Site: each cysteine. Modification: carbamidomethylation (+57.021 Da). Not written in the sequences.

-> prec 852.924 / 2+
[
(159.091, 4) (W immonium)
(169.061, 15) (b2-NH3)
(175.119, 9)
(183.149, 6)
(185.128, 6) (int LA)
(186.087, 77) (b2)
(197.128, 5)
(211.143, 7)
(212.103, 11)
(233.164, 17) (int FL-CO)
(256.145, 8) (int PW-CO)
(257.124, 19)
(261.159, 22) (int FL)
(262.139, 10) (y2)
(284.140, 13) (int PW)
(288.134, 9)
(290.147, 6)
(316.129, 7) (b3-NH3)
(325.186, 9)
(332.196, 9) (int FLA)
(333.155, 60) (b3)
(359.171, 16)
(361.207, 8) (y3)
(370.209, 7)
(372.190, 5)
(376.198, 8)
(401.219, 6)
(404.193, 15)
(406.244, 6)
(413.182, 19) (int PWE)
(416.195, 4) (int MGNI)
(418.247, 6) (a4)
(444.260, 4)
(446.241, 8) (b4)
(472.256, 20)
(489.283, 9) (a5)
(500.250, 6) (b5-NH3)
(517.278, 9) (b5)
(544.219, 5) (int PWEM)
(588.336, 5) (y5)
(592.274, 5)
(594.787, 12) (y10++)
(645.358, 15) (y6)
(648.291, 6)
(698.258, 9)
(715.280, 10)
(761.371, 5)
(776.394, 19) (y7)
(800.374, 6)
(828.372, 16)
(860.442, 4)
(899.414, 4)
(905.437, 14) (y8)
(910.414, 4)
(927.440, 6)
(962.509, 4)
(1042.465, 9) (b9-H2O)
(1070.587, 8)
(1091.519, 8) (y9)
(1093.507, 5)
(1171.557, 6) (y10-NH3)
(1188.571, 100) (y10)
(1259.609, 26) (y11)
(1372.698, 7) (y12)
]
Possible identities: {"GQFLAPWEMGNIVDK": "firm, 99%"}
Modified residues: none
Elemental formula: C78H117N19O22S
Theoretical neutral mass: 1703.8341 Da
Bonds covered: 11 of 14
Organism: Ruegeria pomeroyi
Observed mass: 1703.833 Da

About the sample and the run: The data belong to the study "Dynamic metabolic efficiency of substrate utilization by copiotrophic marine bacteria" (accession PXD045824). Species in the dataset: Alteromonas macleodii and Ruegeria pomeroyi DSS-3. The sample: strain: DSS-3; material: cells; medium: acetate. Protease for the digest: trypsin. Acquisition instrument: Orbitrap Fusion.